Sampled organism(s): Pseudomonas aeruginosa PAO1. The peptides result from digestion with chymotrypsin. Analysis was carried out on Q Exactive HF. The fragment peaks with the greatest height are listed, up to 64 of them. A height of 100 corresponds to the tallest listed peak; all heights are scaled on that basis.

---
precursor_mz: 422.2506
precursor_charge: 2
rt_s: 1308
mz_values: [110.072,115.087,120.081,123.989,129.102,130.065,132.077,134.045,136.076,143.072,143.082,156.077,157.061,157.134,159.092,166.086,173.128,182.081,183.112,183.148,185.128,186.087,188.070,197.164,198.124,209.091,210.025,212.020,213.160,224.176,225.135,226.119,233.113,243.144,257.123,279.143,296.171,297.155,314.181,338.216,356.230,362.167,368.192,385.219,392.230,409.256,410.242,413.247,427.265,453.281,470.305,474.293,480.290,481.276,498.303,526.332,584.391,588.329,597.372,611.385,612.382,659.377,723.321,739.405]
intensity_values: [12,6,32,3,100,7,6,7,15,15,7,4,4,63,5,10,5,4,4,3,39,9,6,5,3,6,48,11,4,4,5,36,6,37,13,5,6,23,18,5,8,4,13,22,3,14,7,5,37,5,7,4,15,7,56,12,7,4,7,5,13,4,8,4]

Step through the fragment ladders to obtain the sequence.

The precursor appears at m/z 422.2506 with charge 2+; its neutral mass is 842.487 Da.

Starting from water plus a proton (19.018), the y series reads from the C-terminus:
y1 134.045: +115.027 = D
y2 233.113: +99.068 = V
y4 474.293: +241.180 = a gap that may be K + L/I (this step gives no order)
y5 588.329: +114.036 = N
y6 659.377: +71.048 = A
Last y ion to MH+: 184.12 = a gap that may be A + L/I (this step gives no order)

We read the b series from the N-terminus, starting from a proton (1.007):
b2 185.128: +184.121 = a gap that may be A + L/I (this step gives no order)
b ion 498.303: +313.175 = an unread stretch
b ion 611.385: +113.082 = L/I
From the final b ion to the whole peptide (MH+ minus water): 214.10 = a gap that may be D + V (this step gives no order)

b 498.303 plus y 474.293 differs from the neutral mass plus two protons by 128.09 = K

From these steps alone: [184.121 Da]ANKLVD. L = Leu or Ile.

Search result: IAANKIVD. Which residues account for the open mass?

IA accounts for the 184.121 gap (calc. 184.121).
Its calculated mass is 842.486 Da, and the precursor gives 842.487.

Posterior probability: 0.99
Peak labels: 134.045 y1, 157.134 a2, 185.128 b2, 233.113 y2, 257.123 int. AAN, 314.181 int. ANK, 356.230 int. NKI, 385.219 int. AANK, 413.247 p-H2O^2+, 427.265 int. ANKI, 470.305 a5, 474.293 y4, 480.290 b5-H2O, 481.276 b5-NH3, 498.303 b5, 588.329 y5, 611.385 b6, 659.377 y6